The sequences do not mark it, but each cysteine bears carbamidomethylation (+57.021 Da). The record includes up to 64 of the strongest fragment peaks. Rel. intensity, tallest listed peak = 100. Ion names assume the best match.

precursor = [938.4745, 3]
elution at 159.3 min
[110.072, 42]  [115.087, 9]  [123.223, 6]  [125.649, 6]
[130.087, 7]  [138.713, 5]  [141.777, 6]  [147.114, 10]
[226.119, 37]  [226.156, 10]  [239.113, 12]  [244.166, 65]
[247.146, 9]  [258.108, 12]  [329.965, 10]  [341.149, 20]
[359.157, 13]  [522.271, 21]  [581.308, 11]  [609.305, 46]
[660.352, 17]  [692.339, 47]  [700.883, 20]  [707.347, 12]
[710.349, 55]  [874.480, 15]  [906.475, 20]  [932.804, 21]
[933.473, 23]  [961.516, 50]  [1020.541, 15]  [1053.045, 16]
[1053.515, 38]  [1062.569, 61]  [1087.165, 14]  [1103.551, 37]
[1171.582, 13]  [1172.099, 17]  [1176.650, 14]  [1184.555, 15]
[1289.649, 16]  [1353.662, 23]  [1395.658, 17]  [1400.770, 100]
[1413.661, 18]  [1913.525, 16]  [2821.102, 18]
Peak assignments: imm(H) at 110.072 | y1-NH3 at 130.087 | y1 at 147.114 | internal PQ at 226.119 | y2-H2O at 226.156 | internal HT at 239.113 | y2 at 244.166 | b2 at 258.108 | b3-H2O at 341.149 | b3 at 359.157 | a5 at 581.308 | b5 at 609.305 | y5 at 660.352 | b6-H2O at 692.339 | y12(2+) at 700.883 | b6 at 710.349 | y7 at 874.480 | b8 at 906.475 | parent-NH3(3+) at 932.804 | y8 at 961.516 | b9 at 1053.515 | y9 at 1062.569 | y20(2+) at 1171.582 | b10 at 1184.555 | b12-H2O at 1395.658 | y12 at 1400.770 | b12 at 1413.661
Best hit: EQTLHTPVM[Oxidation]MQTPQLTSTIMREPK, likely, 80%; EQTLHTPVMM[Oxidation]QTPQLTSTIMREPK, long shot, 20%
Localization is not certain.
Species: Homo sapiens

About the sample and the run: Organism: Homo sapiens. Sample details: strain: HEK293T; material: cells; method: Q Exactive, data-dependent MS/MS. Protease for the digest: trypsin. The experiment used HCD for fragmentation.